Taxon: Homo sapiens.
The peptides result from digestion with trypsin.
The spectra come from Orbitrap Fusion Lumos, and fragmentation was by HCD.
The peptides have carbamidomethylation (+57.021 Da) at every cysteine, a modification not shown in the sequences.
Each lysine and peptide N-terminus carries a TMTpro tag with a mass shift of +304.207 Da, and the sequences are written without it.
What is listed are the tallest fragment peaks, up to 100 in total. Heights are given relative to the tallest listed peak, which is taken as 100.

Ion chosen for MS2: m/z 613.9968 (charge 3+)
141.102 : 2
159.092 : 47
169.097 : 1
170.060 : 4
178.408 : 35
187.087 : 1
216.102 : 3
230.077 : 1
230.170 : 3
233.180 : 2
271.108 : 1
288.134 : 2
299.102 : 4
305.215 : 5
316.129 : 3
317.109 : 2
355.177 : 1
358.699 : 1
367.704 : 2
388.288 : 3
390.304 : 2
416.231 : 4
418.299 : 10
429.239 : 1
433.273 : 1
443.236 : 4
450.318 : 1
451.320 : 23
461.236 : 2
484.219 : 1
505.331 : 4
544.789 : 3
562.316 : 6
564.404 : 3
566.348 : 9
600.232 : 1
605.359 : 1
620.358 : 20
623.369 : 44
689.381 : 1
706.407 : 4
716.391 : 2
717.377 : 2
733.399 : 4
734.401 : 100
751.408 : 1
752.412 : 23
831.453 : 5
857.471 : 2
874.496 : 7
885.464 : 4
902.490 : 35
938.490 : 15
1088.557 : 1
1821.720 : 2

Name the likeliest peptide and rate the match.
LSDNPAWEGDK, probability 0.99

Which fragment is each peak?
451.32: y1
566.35: y2
623.37: y3
752.41: y4
938.49: y5
418.30: b1
505.33: b2
620.36: b3
734.40: b4
831.45: b5
902.49: b6
605.36: y3-H2O
367.70: y4-H2O²⁺
461.24: y5-NH3²⁺
544.79: y7-H2O²⁺
716.39: b4-H2O
717.38: b4-NH3
885.46: b6-NH3
390.30: a1
706.41: a4
874.50: a6
141.10: internal PA-CO
169.10: internal PA
230.08: internal DN
288.13: internal WE-CO
316.13: internal WE
317.11: internal SDN
355.18: internal PAW
484.22: internal PAWE
159.09: immonium W
305.22: tag ion

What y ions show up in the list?
y1, y2, y3, y4 and y5.

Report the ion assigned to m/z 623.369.
Peak m/z 623.369 -> y3: the last 3 residues (GDK), charge 1+.